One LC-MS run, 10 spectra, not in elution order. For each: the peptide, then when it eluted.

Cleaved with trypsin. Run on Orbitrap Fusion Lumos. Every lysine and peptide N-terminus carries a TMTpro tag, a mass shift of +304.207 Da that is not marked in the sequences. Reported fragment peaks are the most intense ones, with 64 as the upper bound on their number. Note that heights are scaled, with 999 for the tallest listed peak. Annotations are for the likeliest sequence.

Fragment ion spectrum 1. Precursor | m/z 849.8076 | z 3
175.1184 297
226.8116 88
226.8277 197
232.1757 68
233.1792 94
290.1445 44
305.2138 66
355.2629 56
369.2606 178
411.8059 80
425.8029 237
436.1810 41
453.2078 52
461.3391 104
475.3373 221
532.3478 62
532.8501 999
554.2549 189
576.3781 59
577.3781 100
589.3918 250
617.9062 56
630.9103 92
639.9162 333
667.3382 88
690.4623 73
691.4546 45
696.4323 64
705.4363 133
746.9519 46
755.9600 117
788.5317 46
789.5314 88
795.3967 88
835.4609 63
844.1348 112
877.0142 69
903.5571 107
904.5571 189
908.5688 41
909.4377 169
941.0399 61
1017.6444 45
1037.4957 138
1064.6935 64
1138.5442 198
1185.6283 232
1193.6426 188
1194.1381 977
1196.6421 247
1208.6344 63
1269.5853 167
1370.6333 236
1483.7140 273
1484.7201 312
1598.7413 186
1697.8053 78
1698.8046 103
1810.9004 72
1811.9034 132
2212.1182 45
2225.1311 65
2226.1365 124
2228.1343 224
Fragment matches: 175.1184 y1 +R; 290.1445 y2 +D; 453.2078 y3 +Y; 554.2549 y4 +T; 667.3382 y5 +I; 795.3967 y6 +Q; 909.4377 y7 +N; 1037.4957 y8 +Q; 1138.5442 y9 +T; 1269.5853 y10 +M; 1370.6333 y11 +T; 1483.7140 y12 +I; 1598.7413 y13 +D; 1697.8053 y14 +V; 1810.9004 y15 +L; 369.2606 b1(2+) +K; 425.8029 b2(2+) +L; 475.3373 b3(2+) +V; 1064.6935 b4 +D; 532.8501 b4(2+); 589.3918 b5(2+) +I; 639.9162 b6(2+) +T; 705.4363 b7(2+) +M; 755.9600 b8(2+) +T; 877.0142 b10(2+) +QN; 941.0399 b11(2+) +Q; 436.1810 y3-17; 630.9103 b6-18(2+); 696.4323 b7-18(2+); 746.9519 b8-18(2+); 844.1348 prec-17(3+); 305.2138 cleaved tag; 1484.7201 y12 isotope; 1698.8046 y14 isotope; 1811.9034 y15 isotope
Peptide call: KLVDITMTQNQITYDR
Estimated probability: 0.99
RT (min): 70.7

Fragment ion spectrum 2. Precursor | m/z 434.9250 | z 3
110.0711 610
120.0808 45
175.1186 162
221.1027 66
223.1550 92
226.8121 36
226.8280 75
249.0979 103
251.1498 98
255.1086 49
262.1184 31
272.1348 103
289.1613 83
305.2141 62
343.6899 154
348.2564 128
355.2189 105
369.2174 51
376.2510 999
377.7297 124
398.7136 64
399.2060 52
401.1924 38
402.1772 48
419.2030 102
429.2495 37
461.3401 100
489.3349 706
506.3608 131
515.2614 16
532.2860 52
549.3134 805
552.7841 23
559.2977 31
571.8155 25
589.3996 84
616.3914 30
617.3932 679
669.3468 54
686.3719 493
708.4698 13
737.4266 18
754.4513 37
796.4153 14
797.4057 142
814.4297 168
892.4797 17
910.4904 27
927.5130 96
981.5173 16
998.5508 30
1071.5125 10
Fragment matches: 175.1186 y1 +R; 289.1613 y2 +N; 549.3134 y4 +IF; 686.3719 y5 +H; 343.6899 y5(2+); 814.4297 y6 +Q; 927.5130 y7 +I; 376.2510 b1 +A; 489.3349 b2 +I; 617.3932 b3 +Q; 754.4513 b4 +H; 377.7297 b4(2+); 272.1348 y2-17; 419.2030 y3-17; 532.2860 y4-17; 669.3468 y5-17; 797.4057 y6-17; 399.2060 y6-17(2+); 910.4904 y7-17; 737.4266 b4-17; 369.2174 b4-17(2+); 348.2564 a1; 461.3401 a2; 589.3996 a3; 429.2495 prec-17(3+); 223.1550 internal-HI-28; 251.1498 internal-HI; 262.1184 internal-FN; 110.0711 imm H; 120.0808 imm F; 305.2141 cleaved tag
Peptide call: AIQHIFNR
Estimated probability: 0.99
RT (min): 55.3

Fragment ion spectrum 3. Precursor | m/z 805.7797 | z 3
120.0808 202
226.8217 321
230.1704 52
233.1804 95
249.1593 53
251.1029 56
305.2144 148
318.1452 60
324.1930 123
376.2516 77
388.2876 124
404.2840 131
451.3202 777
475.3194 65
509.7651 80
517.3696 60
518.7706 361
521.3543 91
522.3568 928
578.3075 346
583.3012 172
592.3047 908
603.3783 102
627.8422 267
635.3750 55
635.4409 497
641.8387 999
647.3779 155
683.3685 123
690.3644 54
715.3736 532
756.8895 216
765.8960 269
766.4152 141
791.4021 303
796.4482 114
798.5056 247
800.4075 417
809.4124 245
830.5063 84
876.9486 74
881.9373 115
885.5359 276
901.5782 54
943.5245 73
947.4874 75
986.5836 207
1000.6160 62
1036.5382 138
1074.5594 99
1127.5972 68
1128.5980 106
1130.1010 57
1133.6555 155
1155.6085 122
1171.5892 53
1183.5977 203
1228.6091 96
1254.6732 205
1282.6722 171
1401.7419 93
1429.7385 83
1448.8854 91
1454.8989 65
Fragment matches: 451.3202 y1 +K; 522.3568 y2 +A; 635.4409 y3 +L; 798.5056 y4 +Y; 885.5359 y5 +S; 986.5836 y6 +T; 1133.6555 y7 +F; 647.3779 b3 +RAD; 324.1930 b3(2+); 1036.5382 b8; 518.7706 b8(2+); 1183.5977 b9 +F; 592.3047 b9(2+); 1282.6722 b10 +V; 641.8387 b10(2+); 1429.7385 b11 +F; 715.3736 b11(2+); 765.8960 b12(2+) +T; 809.4124 b13(2+) +S; 947.4874 b15(2+) +YL; 509.7651 b8-18(2+); 583.3012 b9-18(2+); 756.8895 b12-18(2+); 800.4075 b13-18(2+); 881.9373 b14-18(2+); 1155.6085 a9; 1254.6732 a10; 1401.7419 a11; 251.1029 internal-SY; 120.0808 imm F; 305.2144 cleaved tag
Peptide call: RADGSGTSFVFTSYLAK
Estimated probability: 0.99
RT (min): 78.0

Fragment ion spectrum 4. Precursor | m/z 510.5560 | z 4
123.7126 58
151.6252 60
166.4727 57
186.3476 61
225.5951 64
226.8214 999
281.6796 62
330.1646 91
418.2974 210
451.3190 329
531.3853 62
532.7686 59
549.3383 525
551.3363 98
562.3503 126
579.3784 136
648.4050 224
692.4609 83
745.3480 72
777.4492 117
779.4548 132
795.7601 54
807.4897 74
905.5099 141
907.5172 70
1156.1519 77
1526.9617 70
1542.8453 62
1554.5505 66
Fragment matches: 451.3190 y1 +K; 579.3784 y2 +Q; 692.4609 y3 +L; 807.4897 y4 +D; 418.2974 b1 +L; 549.3383 b2 +M; 648.4050 b3 +V; 777.4492 b4 +E; 905.5099 b5 +Q; 562.3503 y2-17; 281.6796 y2-17(2+); 330.1646 internal-LTD
Peptide call: LMVEQILTDLQK
Estimated probability: 0.99
RT (min): 93.8

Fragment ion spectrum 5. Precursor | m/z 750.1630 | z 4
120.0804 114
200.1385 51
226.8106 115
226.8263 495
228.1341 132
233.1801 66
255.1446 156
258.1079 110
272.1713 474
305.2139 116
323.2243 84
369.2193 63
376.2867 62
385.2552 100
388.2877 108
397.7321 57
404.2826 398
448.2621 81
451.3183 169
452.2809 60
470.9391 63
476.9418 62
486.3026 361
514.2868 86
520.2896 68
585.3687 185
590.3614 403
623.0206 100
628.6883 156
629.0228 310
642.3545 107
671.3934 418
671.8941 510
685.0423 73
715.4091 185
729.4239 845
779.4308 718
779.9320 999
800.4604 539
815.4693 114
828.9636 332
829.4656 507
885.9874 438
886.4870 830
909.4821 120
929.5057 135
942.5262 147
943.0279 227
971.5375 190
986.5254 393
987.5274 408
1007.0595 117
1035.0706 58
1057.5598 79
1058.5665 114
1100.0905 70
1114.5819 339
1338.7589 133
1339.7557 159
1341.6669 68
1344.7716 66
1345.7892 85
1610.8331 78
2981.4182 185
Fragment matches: 272.1713 y2 +PR; 385.2552 y3 +I; 486.3026 y4 +T; 585.3687 y5 +V; 729.4239 y7 +GS; 800.4604 y8 +A; 929.5057 y9 +E; 986.5254 y10 +G; 1057.5598 y11 +A; 1114.5819 y12 +G; 404.2826 b1 +V; 590.3614 b2 +W; 909.4821 b5 +FGD; 671.3934 b6(2+) +K; 779.4308 b8(2+) +SE; 828.9636 b9(2+) +V; 885.9874 b10(2+) +N; 942.5262 b11(2+) +L; 1035.0706 b14(2+) +GAG; 255.1446 y2-17; 376.2867 a1; 200.1385 internal-NL-28; 228.1341 internal-NL; 258.1079 internal-AGE; 120.0804 imm F; 305.2139 cleaved tag; 671.8941 b6(2+) isotope; 779.9320 b8(2+) isotope; 829.4656 b9(2+) isotope; 886.4870 b10(2+) isotope; 943.0279 b11(2+) isotope; 987.5274 y10 isotope
Peptide call: VWFGDKSEVNLGAGEAGSVTIPR
Estimated probability: 0.99
RT (min): 80.5

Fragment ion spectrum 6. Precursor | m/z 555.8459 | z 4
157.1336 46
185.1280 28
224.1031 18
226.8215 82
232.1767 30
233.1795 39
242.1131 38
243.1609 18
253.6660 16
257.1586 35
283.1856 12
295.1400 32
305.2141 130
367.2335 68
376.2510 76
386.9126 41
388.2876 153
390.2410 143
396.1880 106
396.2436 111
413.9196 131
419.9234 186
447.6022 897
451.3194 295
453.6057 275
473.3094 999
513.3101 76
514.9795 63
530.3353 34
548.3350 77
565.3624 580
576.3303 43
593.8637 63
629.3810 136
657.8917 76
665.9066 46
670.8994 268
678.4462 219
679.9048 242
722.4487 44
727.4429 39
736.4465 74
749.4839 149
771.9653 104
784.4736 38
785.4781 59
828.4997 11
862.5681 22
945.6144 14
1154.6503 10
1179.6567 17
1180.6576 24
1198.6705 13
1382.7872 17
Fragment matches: 451.3194 y1 +K; 565.3624 y2 +N; 283.1856 y2(2+); 678.4462 y3 +L; 749.4839 y4 +A; 862.5681 y5 +I; 376.2510 b1 +A; 513.3101 b2 +H; 257.1586 b2(2+); 945.6144 b3 +K; 473.3094 b3(2+); 367.2335 b5(3+) +PG; 593.8637 b6(2+) +S; 396.2436 b6(3+); 629.3810 b7(2+) +A; 419.9234 b7(3+); 679.9048 b8(2+) +T; 453.6057 b8(3+); 736.4465 b9(2+) +I; 771.9653 b10(2+) +A; 514.9795 b10(3+); 828.4997 b11(2+) +L; 548.3350 y2-17; 670.8994 b8-18(2+); 727.4429 b9-18(2+); 157.1336 internal-IA-28; 185.1280 internal-IA; 224.1031 internal-PGS-18; 242.1131 internal-PGS; 305.2141 cleaved tag
Peptide call: AHKPGSATIALNK
Estimated probability: 0.99
RT (min): 50.0

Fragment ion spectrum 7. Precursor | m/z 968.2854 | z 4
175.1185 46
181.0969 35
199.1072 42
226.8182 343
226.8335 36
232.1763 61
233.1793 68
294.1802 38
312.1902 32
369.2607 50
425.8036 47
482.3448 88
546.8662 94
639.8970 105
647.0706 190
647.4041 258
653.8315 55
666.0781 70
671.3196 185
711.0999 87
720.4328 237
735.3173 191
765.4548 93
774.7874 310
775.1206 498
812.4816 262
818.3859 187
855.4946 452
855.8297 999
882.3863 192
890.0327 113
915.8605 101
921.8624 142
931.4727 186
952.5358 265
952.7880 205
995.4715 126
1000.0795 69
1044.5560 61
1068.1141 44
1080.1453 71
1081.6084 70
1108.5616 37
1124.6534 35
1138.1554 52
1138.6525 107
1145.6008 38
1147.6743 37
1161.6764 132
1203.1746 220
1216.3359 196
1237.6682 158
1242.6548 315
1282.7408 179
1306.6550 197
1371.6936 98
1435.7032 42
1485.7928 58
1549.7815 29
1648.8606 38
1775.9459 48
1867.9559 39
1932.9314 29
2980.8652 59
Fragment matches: 175.1185 y1 +R; 735.3173 y6; 882.3863 y7 +F; 995.4715 y8 +L; 1108.5616 y9 +I; 1306.6550 y11 +PT; 653.8315 y11(2+); 1435.7032 y12 +E; 369.2607 b1(2+) +K; 425.8036 b2(2+) +L; 482.3448 b3(2+) +L; 546.8662 b4(2+) +E; 639.8970 b6(2+) +GE; 647.0706 b9(3+) +LKD; 666.0781 b10(3+) +G; 1080.1453 b11(2+) +Y; 720.4328 b11(3+); 1161.6764 b12(2+) +Y; 774.7874 b12(3+); 812.4816 b13(3+) +L; 1282.7408 b14(2+) +E; 855.4946 b14(3+); 671.3196 y6-64; 818.3859 y7-64; 931.4727 y8-64; 1044.5560 y9-64; 1145.6008 y10-64; 1242.6548 y11-64; 1371.6936 y12-64; 294.1802 internal-PTI-18; 312.1902 internal-PTI; 647.4041 b9(3+) isotope; 775.1206 b12(3+) isotope; 855.8297 b14(3+) isotope
Peptide call: KLLEGELKDGYYLEPTILFGQNNM[Oxidation]R
Estimated probability: 0.99
RT (min): 85.8

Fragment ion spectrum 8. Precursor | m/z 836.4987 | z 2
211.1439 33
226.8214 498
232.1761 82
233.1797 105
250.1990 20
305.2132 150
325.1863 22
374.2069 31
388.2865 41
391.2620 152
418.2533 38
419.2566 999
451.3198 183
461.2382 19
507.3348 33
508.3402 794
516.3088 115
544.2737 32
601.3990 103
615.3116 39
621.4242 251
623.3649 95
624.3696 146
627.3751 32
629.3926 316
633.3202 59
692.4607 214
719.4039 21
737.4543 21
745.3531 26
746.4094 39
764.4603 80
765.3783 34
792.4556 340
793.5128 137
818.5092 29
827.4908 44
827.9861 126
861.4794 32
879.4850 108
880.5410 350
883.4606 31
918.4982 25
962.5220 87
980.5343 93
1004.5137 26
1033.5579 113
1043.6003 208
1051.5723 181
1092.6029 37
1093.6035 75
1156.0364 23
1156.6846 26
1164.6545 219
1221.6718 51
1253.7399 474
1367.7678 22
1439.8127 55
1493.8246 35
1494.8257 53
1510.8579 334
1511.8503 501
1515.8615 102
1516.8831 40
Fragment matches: 451.3198 y1 +K; 508.3402 y2 +G; 621.4242 y3 +I; 692.4607 y4 +A; 793.5128 y5 +T; 880.5410 y6 +S; 1043.6003 y7 +Y; 1156.6846 y8 +L; 1253.7399 y9 +P; 627.3751 y9(2+); 419.2566 b1 +N; 516.3088 b2 +P; 629.3926 b3 +L; 792.4556 b4 +Y; 879.4850 b5 +S; 980.5343 b6 +T; 1051.5723 b7 +A; 1164.6545 b8 +I; 1221.6718 b9 +G; 861.4794 b5-18; 962.5220 b6-18; 1033.5579 b7-18; 391.2620 a1; 601.3990 a3; 764.4603 a4; 827.4908 prec-18(2+); 827.9861 prec-17(2+); 211.1439 internal-PL; 374.2069 internal-PLY; 461.2382 internal-PLYS; 633.3202 internal-PLYSTA; 305.2132 cleaved tag
Peptide call: NPLYSTAIGK
Estimated probability: 0.99
RT (min): 66.5

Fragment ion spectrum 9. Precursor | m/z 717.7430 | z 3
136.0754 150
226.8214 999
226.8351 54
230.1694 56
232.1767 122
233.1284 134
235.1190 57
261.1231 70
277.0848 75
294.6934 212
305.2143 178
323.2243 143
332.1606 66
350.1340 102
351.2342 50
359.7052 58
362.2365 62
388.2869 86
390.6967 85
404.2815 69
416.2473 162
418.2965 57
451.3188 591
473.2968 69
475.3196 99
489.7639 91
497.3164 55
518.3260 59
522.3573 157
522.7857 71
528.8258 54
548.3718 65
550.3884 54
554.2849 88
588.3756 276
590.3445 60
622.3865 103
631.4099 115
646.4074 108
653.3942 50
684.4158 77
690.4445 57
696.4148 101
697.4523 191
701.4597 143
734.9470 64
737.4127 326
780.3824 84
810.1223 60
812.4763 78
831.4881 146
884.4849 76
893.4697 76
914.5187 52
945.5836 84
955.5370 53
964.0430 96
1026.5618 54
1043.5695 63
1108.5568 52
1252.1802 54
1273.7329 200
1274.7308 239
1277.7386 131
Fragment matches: 451.3188 y1 +K; 588.3756 y2 +H; 294.6934 y2(2+); 701.4597 y3 +L; 351.2342 y3(2+); 945.5836 y5 +LM; 473.2968 y5(2+); 404.2815 b1 +V; 590.3445 b3 +GE; 831.4881 b5 +QL; 914.5187 b6-64; 1043.5695 b7-64; 305.2143 cleaved tag
Peptide call: VGEQLM[Oxidation]EVLMLHK
Estimated probability: 0.99
RT (min): 84.0

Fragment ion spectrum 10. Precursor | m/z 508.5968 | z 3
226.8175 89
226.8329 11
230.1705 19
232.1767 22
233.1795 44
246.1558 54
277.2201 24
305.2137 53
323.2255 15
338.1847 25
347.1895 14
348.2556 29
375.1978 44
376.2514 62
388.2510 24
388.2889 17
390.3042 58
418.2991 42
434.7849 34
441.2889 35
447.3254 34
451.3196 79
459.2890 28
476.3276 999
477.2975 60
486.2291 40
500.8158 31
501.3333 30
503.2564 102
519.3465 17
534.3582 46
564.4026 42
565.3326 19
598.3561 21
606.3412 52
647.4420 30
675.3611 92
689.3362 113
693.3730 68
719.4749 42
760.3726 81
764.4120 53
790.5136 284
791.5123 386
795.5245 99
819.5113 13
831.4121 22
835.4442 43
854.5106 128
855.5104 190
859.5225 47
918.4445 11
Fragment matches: 246.1558 y2 +AR; 375.1978 y3 +E; 503.2564 y4 +Q; 689.3362 y5 +W; 760.3726 y6 +A; 831.4121 y7 +A; 918.4445 y8 +S; 376.2514 b1 +A; 477.2975 b2 +T; 606.3412 b3 +E; 693.3730 b4 +S; 764.4120 b5 +A; 835.4442 b6 +A; 486.2291 y4-17; 459.2890 b2-18; 675.3611 b4-18; 348.2556 a1; 305.2137 cleaved tag
Peptide call: ATESAAWQEAR
Estimated probability: 0.99
RT (min): 45.0